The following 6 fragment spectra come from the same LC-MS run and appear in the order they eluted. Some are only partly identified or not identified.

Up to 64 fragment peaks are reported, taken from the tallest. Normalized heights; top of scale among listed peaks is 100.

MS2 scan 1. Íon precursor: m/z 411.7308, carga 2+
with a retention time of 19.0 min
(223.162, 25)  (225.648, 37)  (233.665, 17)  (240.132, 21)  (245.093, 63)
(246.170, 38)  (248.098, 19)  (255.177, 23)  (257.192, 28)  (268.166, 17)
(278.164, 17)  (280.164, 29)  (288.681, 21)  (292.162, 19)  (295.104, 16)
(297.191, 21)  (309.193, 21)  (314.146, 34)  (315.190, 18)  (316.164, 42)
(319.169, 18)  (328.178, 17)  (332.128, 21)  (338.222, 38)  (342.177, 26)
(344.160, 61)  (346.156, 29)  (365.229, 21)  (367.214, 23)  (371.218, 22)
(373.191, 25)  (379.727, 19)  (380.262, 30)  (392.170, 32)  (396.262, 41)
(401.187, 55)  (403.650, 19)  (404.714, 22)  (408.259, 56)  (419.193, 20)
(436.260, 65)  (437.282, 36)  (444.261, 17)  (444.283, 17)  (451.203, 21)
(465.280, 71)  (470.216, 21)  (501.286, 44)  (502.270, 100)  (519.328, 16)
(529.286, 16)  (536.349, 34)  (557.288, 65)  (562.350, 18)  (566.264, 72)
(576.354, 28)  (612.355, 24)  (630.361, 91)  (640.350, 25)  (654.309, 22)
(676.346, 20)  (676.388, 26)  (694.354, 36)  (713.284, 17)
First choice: no reliable match

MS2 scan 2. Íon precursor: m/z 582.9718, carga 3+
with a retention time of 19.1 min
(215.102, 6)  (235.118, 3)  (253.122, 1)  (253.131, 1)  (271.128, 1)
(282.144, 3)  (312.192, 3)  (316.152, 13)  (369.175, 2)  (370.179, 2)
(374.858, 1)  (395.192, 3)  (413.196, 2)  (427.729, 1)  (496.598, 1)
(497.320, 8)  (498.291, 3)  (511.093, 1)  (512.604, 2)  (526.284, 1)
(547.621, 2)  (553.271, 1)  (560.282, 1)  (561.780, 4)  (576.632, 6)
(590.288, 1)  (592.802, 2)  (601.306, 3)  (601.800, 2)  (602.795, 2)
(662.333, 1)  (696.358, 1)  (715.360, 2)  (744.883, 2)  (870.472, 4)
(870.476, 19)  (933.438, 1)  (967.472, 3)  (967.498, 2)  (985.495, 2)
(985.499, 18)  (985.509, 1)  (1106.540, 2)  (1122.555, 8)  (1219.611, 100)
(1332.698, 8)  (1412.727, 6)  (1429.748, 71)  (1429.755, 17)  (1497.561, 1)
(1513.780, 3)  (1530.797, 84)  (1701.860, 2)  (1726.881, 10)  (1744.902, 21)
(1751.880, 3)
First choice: no peptide assigned

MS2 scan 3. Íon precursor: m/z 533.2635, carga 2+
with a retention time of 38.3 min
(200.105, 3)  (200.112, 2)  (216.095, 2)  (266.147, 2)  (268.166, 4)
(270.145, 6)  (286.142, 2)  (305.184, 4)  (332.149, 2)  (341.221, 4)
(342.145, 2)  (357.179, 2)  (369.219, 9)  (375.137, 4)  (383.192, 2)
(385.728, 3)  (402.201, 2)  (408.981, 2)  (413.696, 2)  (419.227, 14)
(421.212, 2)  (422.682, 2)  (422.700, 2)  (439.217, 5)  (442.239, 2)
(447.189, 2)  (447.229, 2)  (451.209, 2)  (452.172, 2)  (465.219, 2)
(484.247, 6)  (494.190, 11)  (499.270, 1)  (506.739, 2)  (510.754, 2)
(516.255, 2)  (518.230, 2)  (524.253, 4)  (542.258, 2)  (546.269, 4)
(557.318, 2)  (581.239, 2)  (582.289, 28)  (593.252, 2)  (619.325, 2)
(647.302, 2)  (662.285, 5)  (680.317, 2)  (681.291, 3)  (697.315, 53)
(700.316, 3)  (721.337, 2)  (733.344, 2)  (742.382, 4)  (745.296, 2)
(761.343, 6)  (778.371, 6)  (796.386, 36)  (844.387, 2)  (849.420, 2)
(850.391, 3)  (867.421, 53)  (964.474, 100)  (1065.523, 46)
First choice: no peptide assigned

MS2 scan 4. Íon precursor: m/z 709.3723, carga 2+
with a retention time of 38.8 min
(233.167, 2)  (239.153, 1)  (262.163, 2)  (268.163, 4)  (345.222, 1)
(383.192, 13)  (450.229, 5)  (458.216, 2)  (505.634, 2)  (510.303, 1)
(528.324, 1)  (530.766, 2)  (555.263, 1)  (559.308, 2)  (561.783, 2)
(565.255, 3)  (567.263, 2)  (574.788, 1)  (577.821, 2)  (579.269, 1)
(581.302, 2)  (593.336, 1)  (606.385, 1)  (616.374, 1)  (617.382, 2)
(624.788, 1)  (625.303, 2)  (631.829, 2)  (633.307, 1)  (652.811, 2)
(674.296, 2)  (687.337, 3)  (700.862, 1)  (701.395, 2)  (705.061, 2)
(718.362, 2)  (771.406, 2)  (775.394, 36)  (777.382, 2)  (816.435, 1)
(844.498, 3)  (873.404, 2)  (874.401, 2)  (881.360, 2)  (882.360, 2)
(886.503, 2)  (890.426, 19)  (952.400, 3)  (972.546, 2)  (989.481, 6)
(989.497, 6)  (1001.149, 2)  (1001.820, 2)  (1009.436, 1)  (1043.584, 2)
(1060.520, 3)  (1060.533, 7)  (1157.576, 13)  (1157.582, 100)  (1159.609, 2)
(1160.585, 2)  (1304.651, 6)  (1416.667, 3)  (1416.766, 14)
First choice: unidentified

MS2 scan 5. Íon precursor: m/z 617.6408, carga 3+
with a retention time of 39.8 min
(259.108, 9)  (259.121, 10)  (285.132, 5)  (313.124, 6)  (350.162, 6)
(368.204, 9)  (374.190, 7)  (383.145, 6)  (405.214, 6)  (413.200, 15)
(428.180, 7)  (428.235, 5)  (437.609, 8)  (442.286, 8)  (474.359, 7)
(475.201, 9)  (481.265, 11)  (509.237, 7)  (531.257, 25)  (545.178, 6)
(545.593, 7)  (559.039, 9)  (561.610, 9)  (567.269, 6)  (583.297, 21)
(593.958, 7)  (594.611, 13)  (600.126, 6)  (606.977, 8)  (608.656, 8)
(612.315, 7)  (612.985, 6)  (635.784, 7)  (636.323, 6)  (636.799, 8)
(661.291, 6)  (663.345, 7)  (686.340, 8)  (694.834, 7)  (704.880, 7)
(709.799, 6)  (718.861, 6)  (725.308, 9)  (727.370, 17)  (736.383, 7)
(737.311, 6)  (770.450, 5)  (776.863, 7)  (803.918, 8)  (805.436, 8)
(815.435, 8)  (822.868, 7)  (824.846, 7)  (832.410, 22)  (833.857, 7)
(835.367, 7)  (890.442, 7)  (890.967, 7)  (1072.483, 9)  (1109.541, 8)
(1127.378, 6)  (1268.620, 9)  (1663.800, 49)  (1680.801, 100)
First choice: unidentified

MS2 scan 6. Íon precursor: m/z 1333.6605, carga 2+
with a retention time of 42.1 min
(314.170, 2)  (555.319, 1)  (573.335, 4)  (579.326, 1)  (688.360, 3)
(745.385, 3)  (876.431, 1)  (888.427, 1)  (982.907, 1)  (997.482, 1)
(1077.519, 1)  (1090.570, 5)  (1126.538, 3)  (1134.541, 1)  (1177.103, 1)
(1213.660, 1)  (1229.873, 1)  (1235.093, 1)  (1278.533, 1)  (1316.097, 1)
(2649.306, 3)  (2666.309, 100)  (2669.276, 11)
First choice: unidentified

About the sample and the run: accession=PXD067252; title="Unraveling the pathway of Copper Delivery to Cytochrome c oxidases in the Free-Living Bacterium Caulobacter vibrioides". The sample under study is from Caulobacter vibrioides NA1000. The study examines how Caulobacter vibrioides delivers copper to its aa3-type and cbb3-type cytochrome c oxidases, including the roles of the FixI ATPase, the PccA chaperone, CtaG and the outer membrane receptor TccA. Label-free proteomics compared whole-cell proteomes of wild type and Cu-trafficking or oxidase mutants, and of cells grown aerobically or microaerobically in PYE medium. Recorded for this sample: strain: NA1000; material: whole cells. Protein cleavage by trypsin. Acquired on timsTOF Pro.